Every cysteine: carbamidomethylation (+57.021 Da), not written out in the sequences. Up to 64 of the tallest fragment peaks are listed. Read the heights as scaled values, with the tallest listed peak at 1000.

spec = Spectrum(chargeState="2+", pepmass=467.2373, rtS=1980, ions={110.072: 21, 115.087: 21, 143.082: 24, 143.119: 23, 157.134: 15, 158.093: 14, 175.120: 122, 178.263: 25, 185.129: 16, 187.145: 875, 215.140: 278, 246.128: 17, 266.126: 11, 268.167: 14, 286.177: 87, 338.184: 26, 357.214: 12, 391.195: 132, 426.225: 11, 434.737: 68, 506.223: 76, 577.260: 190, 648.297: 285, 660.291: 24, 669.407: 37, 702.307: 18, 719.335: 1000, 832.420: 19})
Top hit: TLAAADTDR, firm
Modified residues: none
Molecular formula: C37H64N12O16
Error: +4.0 ppm
Intensity explained: 92%
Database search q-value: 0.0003
Source protein: Probable L-ascorbate oxidase protein (RHE_PD00035, Q8KKW5)
Protein positions: 331-339
Protein's organism: Rhizobium etli
Neutral mass: 932.460 Da
Stretches of unproven order: T7-D8
Peak identities: 115.09 [int(AA-CO)], 143.08 [int(AA)], 157.13 [int(LA-CO)], 158.09 [y1-NH3], 175.12 [y1], 185.13 [int(LA)], 187.15 [a2], 215.14 [b2], 268.17 [b3-H2O], 286.18 [b3], 357.21 [b4], 391.20 [y3], 506.22 [y4], 577.26 [y5], 648.30 [y6], 702.31 [y7-NH3], 719.34 [y7], 832.42 [y8]

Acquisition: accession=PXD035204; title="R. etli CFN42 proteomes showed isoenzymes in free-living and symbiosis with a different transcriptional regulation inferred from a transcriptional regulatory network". The sample is from Rhizobium etli CFN 42. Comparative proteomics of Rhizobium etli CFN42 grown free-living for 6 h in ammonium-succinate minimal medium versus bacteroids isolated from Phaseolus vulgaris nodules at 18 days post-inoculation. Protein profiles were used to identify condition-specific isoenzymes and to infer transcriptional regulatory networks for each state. Conditions of this sample: strain: CFN42; material: bacteroids from root nodules; setting: symbiosis with Phaseolus vulgaris; time: 18 days post-inoculation. Proteins were digested with trypsin. Instrument = LTQ; fragmentation = HCD.